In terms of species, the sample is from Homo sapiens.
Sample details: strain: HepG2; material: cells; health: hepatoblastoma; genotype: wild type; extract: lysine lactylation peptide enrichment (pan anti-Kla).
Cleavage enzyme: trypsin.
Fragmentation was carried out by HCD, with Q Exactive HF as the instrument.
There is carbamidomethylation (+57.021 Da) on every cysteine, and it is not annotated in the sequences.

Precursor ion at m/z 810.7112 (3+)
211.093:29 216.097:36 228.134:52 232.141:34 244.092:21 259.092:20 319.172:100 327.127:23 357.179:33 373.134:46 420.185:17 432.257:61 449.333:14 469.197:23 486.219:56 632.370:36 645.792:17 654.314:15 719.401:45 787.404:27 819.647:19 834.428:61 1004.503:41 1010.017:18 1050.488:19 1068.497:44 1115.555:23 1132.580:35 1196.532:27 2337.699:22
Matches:
  INEELESQYQQSM(+15.99)DSK(+72.02)LSGR (confidence 0.90)
Modifications: oxidation on M13 and lactylation on K16
Theoretical neutral mass: 2429.1016 Da
Precursor mass error: +4.2 ppm
Bond coverage: 10 of 19
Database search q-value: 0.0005
Fragment ions:
y_3	319.172
y_7	834.428
y_4	432.257
b_4	486.219
b_2	228.134
int NEE	373.134
y_6	719.401
y_9	1068.497
y_9-CH4SO	1004.503
int SQ	216.097
y_5	632.370
y_2	232.141
b_3	357.179
b_4-NH3	469.197
int NE	244.092
int EE	259.092
y_9-H2O	1050.488
int QYQ	420.185